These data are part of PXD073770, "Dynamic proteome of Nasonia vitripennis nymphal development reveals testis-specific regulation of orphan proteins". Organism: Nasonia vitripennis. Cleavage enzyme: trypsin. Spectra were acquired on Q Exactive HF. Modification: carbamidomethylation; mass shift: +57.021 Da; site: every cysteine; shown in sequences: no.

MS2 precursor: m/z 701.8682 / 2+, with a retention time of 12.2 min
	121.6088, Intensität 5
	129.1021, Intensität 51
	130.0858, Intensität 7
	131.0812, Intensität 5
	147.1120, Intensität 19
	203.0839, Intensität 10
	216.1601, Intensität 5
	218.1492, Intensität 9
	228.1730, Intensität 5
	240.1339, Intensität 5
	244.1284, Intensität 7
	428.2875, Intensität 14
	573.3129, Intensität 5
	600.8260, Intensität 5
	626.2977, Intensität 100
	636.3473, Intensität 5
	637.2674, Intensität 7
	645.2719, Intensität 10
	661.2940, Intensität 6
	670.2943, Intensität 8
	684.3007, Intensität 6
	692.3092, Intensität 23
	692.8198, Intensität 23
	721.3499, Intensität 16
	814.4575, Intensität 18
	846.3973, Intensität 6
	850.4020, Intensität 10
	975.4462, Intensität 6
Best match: MAEEKKEEPLAK
Match confidence: 0.99
Elemental formula: C60H103N15O21S | Theoretical neutral mass: 1401.7174 Da | Mass error: +3.2 ppm | Intensity explained: 38% | Cleavages seen: 7 of 11 | Protein match: Uncharacterized protein (A0A7M7IMA8) | Position in protein: 55-66 | Precursor neutral mass: 1401.722 Da
Fragment matches: y1-H2O 129.1021, y1-NH3 130.0858, y1 147.1120, b2 203.0839, y2 218.1492, y4 428.2875, y10^2+ 600.8260, y11^2+ 636.3473, y7 814.4575, b7 846.3973, b8 975.4462